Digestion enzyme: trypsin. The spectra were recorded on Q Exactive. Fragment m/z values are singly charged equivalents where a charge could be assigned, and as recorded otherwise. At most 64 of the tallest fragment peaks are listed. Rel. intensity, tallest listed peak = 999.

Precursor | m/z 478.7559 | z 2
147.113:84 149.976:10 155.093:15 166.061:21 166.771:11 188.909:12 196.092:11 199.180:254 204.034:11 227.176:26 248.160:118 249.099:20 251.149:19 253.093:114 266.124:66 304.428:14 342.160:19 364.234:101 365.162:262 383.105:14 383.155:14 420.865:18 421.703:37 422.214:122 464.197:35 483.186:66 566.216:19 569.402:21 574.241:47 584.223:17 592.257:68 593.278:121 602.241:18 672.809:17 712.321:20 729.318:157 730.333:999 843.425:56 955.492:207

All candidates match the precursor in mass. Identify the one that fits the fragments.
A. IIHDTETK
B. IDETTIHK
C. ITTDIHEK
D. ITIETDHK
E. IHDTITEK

Final answer: A, IIHDTETK. Ion matches (b and y): 8 for A, 3 for B, 3 for C, 3 for D and 4 for E.

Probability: 0.98
Fragment ions: y1 (147.113), a2 (199.180), b2 (227.176), y2 (248.160), int. IH (251.149), int. HD (253.093), b3 (364.234), y7++ (422.214), int. HDTE (483.186), y5 (593.278), y6-H2O (712.321), y6 (730.333), y7 (843.425)